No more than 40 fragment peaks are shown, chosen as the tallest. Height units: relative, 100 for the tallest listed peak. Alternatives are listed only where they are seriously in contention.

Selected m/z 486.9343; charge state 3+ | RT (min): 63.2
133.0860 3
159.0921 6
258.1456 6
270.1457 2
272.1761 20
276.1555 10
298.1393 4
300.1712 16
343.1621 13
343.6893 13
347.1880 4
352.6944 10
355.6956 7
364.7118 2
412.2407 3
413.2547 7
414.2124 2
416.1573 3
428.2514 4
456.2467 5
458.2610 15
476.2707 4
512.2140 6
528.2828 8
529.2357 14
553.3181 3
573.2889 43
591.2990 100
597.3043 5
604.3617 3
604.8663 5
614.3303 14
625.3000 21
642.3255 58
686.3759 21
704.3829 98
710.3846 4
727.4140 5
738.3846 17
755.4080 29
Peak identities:
276.1555 → y2+ +EK
476.2707 → y4+ +SI
591.2990 → y5+ +D
704.3829 → y6+ +I
352.6944 → y6++
300.1712 → b2+ +WI
413.2547 → b3+ +I
528.2828 → b4+ +D
642.3255 → b5+ +N
755.4080 → b6+ +I
258.1456 → y2-H2O+
458.2610 → y4-H2O+
573.2889 → y5-H2O+
686.3759 → y6-H2O+
343.6893 → y6-H2O++
625.3000 → b5-NH3+
738.3846 → b6-NH3+
272.1761 → a2+
614.3303 → a5+
727.4140 → a6+
343.1621 → internal IDN
456.2467 → internal IIDN
159.0921 → immonium W
ID: WIIDNIIDSIEK
Estimated confidence: 99%
Close rivals: none in contention
Modified residues: none | Error: +3.1 ppm | Cleavages seen: 8 of 11 | Neutral mass: 1457.781 Da | Order not shown by the fragments: W1-I2, S9-I10, E11-K12

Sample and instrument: Species sampled: Homo sapiens. Proteins were digested with trypsin. Tandem mass spectra were obtained by HCD.